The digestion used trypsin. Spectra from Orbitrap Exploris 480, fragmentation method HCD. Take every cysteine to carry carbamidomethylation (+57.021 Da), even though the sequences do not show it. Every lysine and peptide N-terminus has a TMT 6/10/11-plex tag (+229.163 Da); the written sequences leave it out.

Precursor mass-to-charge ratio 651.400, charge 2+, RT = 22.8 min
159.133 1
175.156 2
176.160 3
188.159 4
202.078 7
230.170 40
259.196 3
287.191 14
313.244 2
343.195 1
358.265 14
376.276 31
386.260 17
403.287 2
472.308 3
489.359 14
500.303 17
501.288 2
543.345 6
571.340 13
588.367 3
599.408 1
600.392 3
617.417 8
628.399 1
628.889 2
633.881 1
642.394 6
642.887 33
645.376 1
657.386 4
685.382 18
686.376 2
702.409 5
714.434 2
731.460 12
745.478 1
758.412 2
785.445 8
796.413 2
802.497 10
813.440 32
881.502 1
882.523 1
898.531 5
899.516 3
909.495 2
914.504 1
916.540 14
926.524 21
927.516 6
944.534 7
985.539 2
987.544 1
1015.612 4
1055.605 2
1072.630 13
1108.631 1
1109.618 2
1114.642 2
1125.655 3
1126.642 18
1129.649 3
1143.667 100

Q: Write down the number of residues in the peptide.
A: 8 residues in total.

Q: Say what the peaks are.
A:
376.276	y1
489.359	y2
617.417	y3
731.460	y4
802.497	y5
916.540	y6
1015.612	y7
287.191	b1
386.260	b2
500.303	b3
571.340	b4
685.382	b5
813.440	b6
926.524	b7
599.408	y3-H2O
600.392	y3-NH3
714.434	y4-NH3
899.516	y6-NH3
796.413	b6-NH3
909.495	b7-NH3
259.196	a1
358.265	a2
472.308	a3
543.345	a4
657.386	a5
785.445	a6
898.531	a7
642.394	precursor-H2O++
642.887	precursor-NH3++
230.170	cleaved tag

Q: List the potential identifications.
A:
  GVNANQLK (99%)

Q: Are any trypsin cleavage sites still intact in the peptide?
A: None.

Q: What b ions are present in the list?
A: b1, b2, b3, b4, b5, b6 and b7.

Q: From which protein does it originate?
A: OmpA family protein (EU348_11990, A0A411DNB2, Chryseobacterium indologenes), residues 425 to 432.